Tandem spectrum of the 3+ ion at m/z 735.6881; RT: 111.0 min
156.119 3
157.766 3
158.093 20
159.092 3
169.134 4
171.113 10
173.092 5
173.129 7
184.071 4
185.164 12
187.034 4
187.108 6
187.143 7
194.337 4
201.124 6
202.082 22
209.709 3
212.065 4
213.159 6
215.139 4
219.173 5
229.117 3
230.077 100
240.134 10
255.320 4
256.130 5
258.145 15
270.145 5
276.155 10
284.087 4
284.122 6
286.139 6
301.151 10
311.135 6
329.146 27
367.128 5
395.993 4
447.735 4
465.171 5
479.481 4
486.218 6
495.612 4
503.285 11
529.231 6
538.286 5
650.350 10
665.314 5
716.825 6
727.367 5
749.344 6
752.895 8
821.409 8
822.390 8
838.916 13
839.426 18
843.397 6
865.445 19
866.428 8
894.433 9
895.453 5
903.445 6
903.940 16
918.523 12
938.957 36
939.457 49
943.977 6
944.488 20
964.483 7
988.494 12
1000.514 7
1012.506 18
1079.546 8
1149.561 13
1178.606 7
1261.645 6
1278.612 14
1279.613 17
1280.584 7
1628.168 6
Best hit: (cam)-GDVAEGDLIEHFSQFGAVEK
Reliability: 0.65
Alternatives: GD(cam)VAEGDLIEHFSQFGAVEK, probability 0.05
The fragments leave the site open.
Neutral mass: 2204.042 Da
Peaks accounted for for the first candidate: [(171.113, "int VA"), (201.124, "int DL-CO"), (202.082, "a2"), (212.065, "b2-H2O"), (229.117, "int DL"), (230.077, "b2"), (258.145, "y2-H2O"), (276.155, "y2"), (286.139, "int DVA"), (301.151, "a3"), (311.135, "b3-H2O"), (329.146, "b3"), (503.285, "y5"), (529.231, "b5"), (650.350, "y6"), (752.895, "y13++"), (838.916, "y15++"), (839.426, "y15++ isotope"), (865.445, "y8"), (894.433, "y16-H2O++"), (903.445, "y16++"), (938.957, "y17++"), (939.457, "y17++ isotope"), (988.494, "y18++"), (1012.506, "y9"), (1149.561, "y10"), (1278.612, "y11"), (1279.613, "y11 isotope")]

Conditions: Derived from Mus musculus. Experimental condition: material: retina; genotype: wild type; health: healthy; time: postnatal day 38; setting: dark rearing to postnatal day 28, then cyclic light rearing for 9 days; sex: female. Digestion protease: trypsin. Fragmentation by HCD; spectra measured on Q Exactive.